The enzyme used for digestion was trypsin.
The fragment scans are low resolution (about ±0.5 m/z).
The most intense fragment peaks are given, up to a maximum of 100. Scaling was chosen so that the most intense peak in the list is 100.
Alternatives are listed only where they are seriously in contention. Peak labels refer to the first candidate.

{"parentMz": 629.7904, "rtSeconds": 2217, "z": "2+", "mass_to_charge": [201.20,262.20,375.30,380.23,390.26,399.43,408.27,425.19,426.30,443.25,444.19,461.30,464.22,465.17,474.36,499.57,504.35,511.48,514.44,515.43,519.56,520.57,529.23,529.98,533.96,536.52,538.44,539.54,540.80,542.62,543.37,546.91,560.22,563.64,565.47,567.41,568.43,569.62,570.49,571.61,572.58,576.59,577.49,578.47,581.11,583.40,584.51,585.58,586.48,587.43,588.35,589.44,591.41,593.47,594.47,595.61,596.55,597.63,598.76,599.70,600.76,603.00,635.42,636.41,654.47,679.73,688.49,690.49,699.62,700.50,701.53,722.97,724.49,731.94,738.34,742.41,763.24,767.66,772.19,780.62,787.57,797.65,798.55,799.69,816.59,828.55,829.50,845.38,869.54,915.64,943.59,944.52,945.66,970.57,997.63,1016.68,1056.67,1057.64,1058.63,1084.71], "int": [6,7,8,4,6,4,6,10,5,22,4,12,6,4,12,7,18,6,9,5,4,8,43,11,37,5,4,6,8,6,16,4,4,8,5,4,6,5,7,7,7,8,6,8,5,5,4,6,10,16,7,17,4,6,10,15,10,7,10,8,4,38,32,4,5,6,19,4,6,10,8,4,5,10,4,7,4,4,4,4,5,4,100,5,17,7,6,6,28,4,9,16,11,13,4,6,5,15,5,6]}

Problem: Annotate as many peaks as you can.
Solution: 262.20 -> y2; 375.30 -> y3; 390.26 -> b4; 443.25 -> b5-H2O; 461.30 -> b5; 504.35 -> y4; 533.96 -> y9-H2O++; 586.48 -> y10++; 635.42 -> y5; 636.41 -> y5 M+1; 738.34 -> b7-NH3; 798.55 -> y6; 799.69 -> y6 M+1; 869.54 -> y7; 970.57 -> y8; 997.63 -> b9

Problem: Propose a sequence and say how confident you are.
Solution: SSNTAYMELSR
P(correct): 99%

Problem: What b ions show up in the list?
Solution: b4, b5 and b9.

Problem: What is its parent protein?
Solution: Ig-like domain-containing protein (A0ABK0LPY2, Rattus norvegicus), residues 94 to 104 (other genes whose proteins hold it: 8).

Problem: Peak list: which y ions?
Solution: y2, y3, y4, y5, y6, y7, y8 and y10.

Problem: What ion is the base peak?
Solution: m/z 798.55 is y6: the last 6 residues (YMELSR), charge 1+.